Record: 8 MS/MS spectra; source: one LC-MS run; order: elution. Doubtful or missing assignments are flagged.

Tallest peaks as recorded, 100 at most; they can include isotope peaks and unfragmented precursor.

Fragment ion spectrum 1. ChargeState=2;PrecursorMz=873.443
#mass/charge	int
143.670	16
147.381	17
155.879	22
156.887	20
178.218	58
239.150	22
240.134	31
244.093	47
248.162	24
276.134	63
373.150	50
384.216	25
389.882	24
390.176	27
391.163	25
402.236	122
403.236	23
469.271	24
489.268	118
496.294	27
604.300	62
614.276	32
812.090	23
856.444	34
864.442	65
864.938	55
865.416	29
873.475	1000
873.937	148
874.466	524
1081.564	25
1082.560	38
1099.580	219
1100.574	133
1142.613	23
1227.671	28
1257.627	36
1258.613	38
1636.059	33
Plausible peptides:
- ENFQKPGNVKN(deam)SPGTK, very high, 98%
PTMs: deamidation on N11
Share of listed intensity explained: 35%
Order taken from the database: E1-N2, P6-K10, P13-G14, T15-K16
What each peak is: 248.162: y2, 402.236: y4, 489.268: y5, 604.300: y6, 1099.580: y11, 1227.671: y12, 244.093: b2, 391.163: b3, 1257.627: b11, 1081.564: y11-H2O, 1082.560: y11-NH3, 373.150: b3-H2O, 864.442: prec-H2O++, 276.134: int. FQ, 390.176: int. NFQ, 403.236: y4 isotope, 864.938: prec-H2O++ isotope, 1100.574: y11 isotope

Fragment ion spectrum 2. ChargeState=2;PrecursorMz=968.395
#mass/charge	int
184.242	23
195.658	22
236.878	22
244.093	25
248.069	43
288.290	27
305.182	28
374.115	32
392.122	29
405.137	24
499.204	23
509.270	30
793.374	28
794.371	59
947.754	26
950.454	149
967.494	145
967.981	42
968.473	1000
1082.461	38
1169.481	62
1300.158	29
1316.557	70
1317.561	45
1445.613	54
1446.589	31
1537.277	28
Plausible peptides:
- SC(cam)SGVEFSTSGSS(fo)NTDTGK, very low, 10%
- SC(cam)SGVEFSTSGS(fo)SNTDTGK, very low, 10%
- SC(cam)SGVEFSTS(fo)GSSNTDTGK, very low, 10%
Localization is not certain.
What each peak is for the first candidate: 305.182: y3, 1082.461: y11, 1169.481: y12, 1316.557: y13, 1445.613: y14, 248.069: b2, 392.122: b4, 374.115: b4-H2O, 1317.561: y13 isotope

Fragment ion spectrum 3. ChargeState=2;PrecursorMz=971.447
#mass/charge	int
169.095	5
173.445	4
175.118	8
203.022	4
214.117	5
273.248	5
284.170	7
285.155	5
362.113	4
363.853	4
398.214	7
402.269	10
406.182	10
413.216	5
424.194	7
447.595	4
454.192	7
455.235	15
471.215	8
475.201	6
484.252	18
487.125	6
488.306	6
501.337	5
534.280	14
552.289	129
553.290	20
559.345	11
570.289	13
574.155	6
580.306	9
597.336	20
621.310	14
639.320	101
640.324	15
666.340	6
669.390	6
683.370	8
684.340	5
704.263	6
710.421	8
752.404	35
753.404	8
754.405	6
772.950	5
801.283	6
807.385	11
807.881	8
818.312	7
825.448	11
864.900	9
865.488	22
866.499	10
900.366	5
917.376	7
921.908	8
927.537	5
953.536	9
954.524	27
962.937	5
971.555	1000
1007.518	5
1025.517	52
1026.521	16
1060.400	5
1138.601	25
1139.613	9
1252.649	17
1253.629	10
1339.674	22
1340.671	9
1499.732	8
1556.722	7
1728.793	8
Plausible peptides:
- VNN(deam)GGC(cam)SNLC(cam)LLSPGGGHK, very high, 98%
PTMs: deamidation on N3, carbamidomethylation on C6 and carbamidomethylation on C10
Share of listed intensity explained: 32%
Order taken from the database: G5-C6, H18-K19
What each peak is: 284.170: y2, 398.214: y4, 455.235: y5, 552.289: y6, 639.320: y7, 752.404: y8, 865.488: y9, 1025.517: y10, 1138.601: y11, 1252.649: y12, 1339.674: y13, 1556.722: y15, 807.385: y16++, 1728.793: y17, 864.900: y17++, 921.908: y18++, 214.117: b2, 917.376: b9, 621.310: y7-H2O, 1007.518: y10-H2O, 962.937: prec-NH3++, 362.113: int. C(cam)SN, 406.182: int. PGGGH, 553.290: y6 isotope, 640.324: y7 isotope, 753.404: y8 isotope, 754.405: y8 2nd isotope, 807.881: y16++ isotope, 866.499: y9 isotope, 1026.521: y10 isotope, 1139.613: y11 isotope, 1340.671: y13 isotope

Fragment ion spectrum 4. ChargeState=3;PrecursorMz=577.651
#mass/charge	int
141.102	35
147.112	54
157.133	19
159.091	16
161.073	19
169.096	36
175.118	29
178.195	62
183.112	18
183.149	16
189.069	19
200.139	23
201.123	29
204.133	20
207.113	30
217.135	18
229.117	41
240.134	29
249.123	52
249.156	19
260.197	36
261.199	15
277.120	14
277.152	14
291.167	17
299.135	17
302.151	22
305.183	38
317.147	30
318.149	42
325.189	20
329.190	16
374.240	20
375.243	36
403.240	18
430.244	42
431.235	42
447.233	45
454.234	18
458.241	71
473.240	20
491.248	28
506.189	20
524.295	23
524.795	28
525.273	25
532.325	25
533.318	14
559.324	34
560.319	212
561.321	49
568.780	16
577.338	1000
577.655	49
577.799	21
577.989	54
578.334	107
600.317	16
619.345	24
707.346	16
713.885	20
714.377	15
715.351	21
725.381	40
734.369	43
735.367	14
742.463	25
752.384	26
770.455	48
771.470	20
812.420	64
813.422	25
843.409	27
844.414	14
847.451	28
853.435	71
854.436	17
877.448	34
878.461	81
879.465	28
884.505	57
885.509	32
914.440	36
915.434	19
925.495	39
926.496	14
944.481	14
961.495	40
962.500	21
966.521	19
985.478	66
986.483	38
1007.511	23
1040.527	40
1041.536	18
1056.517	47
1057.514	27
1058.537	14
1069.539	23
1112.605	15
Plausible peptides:
- (fo)-RYVLPLNIDKADTGK, moderate, 80%
What each peak is: 147.112: y1, 204.133: y2, 305.183: y3, 491.248: y5, 619.345: y6, 734.369: y7, 847.451: y8, 961.495: y9, 447.233: b3, 560.319: b4, 329.190: b5++, 770.455: b6, 884.505: b7, 1112.605: b9, 713.885: b12++, 473.240: y5-H2O, 944.481: y9-NH3, 532.325: a4, 742.463: a6, 577.655: prec+++, 325.189: int. PLN, 561.321: b4 isotope, 577.989: prec+++ isotope, 735.367: y7 isotope, 885.509: b7 isotope, 962.500: y9 isotope

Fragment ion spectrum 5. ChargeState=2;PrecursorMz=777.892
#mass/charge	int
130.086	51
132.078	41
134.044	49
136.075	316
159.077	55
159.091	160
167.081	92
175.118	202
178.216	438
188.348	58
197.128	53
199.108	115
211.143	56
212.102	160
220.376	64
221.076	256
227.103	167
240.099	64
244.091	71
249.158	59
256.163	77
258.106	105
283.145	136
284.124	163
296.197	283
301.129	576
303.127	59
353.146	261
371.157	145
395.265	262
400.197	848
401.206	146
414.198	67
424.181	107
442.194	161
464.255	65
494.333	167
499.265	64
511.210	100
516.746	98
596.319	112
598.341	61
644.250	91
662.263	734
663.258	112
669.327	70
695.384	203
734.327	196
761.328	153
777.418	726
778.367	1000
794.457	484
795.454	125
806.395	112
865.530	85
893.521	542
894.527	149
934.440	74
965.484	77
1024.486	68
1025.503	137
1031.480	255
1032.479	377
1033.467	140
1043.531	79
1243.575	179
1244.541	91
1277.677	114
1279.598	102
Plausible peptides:
- YHVPVVVVPEGSASD, very high, 99%
PTMs: none
Share of listed intensity explained: 46%
Specificity: one end was not made by the enzyme
Order taken from the database: Y1-H2, P4-V5, P9-A13
What each peak is: 134.044: y1, 221.076: y2, 662.263: y7, 761.328: y8, 301.129: b2, 400.197: b3, 596.319: b5, 695.384: b6, 794.457: b7, 893.521: b8, 644.250: y7-H2O, 865.530: a8, 284.124: int. PEG, 296.197: int. VPV, 303.127: int. GSAS, 371.157: int. PEGS, 395.265: int. VPVV, 442.194: int. PEGSA, 494.333: int. PVVVV, 136.075: Y immonium, 795.454: b7 isotope, 894.527: b8 isotope

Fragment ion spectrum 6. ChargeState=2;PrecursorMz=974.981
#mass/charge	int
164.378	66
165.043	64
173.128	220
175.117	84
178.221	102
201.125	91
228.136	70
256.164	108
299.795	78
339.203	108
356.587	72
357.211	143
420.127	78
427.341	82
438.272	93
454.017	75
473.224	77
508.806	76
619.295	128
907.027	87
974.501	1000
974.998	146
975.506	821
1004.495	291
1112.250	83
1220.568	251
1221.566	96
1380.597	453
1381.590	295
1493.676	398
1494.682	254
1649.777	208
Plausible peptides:
- SIVGVLC(cam)TDSQGLNLGC(cam)R, very high, 99%
PTMs: carbamidomethylation on C7 and carbamidomethylation on C17
Share of listed intensity explained: 53%
Specificity: one end was not made by the enzyme
Order taken from the database: S1-I2, T8-D9, S10-L13, N14-C17
What each peak is: 175.117: y1, 619.295: y5, 1004.495: y9, 1220.568: y11, 1380.597: y12, 1493.676: y13, 1649.777: y15, 201.125: b2, 357.211: b4, 339.203: b4-H2O, 438.272: b5-H2O, 173.128: a2, 228.136: int. LN, 256.164: int. VGV, 1221.566: y11 isotope, 1381.590: y12 isotope, 1494.682: y13 isotope

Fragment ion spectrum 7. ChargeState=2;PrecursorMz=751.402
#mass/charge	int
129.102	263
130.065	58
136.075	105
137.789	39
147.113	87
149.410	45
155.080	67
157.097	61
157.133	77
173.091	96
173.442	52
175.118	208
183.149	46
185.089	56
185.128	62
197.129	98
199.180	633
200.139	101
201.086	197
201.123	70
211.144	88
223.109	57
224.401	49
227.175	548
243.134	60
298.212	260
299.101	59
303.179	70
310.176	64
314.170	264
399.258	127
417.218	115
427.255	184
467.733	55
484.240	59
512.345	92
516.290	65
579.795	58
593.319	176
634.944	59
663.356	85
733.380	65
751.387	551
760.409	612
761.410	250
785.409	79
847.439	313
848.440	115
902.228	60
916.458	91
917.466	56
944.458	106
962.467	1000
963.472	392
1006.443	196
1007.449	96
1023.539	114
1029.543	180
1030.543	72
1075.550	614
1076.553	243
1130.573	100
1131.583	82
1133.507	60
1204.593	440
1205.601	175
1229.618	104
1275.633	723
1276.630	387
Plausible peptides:
- LLAELS(fo)SPFVNQR, high, 90%
PTMs: formylation on S6
Share of listed intensity explained: 69%
Order taken from the database: none
What each peak is: 175.118: y1, 303.179: y2, 417.218: y3, 516.290: y4, 663.356: y5, 760.409: y6, 847.439: y7, 962.467: y8, 1075.550: y9, 1204.593: y10, 1275.633: y11, 227.175: b2, 298.212: b3, 427.255: b4, 944.458: y8-H2O, 199.180: a2, 399.258: a4, 157.133: int. LA-CO, 173.091: int. AE-CO, 185.128: int. LA, 201.086: int. AE, 243.134: int. EL, 314.170: int. LAE, 761.410: y6 isotope, 848.440: y7 isotope, 963.472: y8 isotope, 1076.553: y9 isotope, 1205.601: y10 isotope, 1276.630: y11 isotope

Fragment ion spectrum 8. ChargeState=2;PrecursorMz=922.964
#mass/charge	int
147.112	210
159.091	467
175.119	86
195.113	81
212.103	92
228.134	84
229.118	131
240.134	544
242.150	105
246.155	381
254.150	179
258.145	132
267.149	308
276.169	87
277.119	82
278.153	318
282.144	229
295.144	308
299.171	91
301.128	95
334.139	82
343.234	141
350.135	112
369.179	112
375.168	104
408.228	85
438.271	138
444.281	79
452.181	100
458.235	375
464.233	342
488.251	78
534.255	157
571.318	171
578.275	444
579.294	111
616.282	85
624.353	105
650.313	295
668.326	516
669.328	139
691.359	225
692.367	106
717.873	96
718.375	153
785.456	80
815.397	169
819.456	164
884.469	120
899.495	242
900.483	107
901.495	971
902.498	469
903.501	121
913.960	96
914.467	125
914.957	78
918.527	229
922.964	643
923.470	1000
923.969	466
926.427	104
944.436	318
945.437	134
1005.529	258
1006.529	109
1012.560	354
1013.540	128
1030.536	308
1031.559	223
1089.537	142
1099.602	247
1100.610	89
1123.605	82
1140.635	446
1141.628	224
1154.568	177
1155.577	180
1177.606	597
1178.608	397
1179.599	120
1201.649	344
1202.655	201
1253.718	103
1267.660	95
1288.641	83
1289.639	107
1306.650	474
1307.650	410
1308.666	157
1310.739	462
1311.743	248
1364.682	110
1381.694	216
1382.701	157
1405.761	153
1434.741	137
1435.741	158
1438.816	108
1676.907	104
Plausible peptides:
- (pyro)-EAVEKEFEPLLNWMK, moderate, 70%
What each peak is: 147.112: y1, 278.153: y2, 464.233: y3, 578.275: y4, 691.359: y5, 901.495: y7, 1030.536: y8, 1177.606: y9, 1306.650: y10, 1434.741: y11, 717.873: y11++, 282.144: b3, 668.326: b6, 815.397: b7, 944.436: b8, 1154.568: b10, 1267.660: b11, 1381.694: b12, 884.469: y7-NH3, 1288.641: y10-H2O, 650.313: b6-H2O, 926.427: b8-H2O, 1364.682: b12-NH3, 254.150: a3, 913.960: prec-H2O++, 922.964: prec++, 228.134: int. LN, 229.118: int. VE, 240.134: int. EK-H2O, 258.145: int. EK, 277.119: int. EF, 301.128: int. NW, 438.271: int. PLLN, 534.255: int. EKEF, 624.353: int. PLLNW, 159.091: W immonium, 669.328: b6 isotope, 692.367: y5 isotope, 718.375: y11++ isotope, 902.498: y7 isotope, 903.501: y7 2nd isotope, 914.467: prec-H2O++ isotope, 923.470: prec++ isotope, 923.969: prec++ 2nd isotope, 945.437: b8 isotope, 1155.577: b10 isotope, 1178.608: y9 isotope, 1289.639: y10-H2O isotope, 1307.650: y10 isotope, 1382.701: b12 isotope, 1435.741: y11 isotope

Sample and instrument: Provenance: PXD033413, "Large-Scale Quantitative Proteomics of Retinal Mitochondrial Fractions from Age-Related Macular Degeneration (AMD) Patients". The sample derives from Homo sapiens. Recorded for this sample: material: retinal pigment epithelium, organelle-enriched fraction; clinical group: no AMD (Minnesota Grading System stage 1). Proteins were proteolysed with trypsin. Recorded on Orbitrap Fusion Lumos.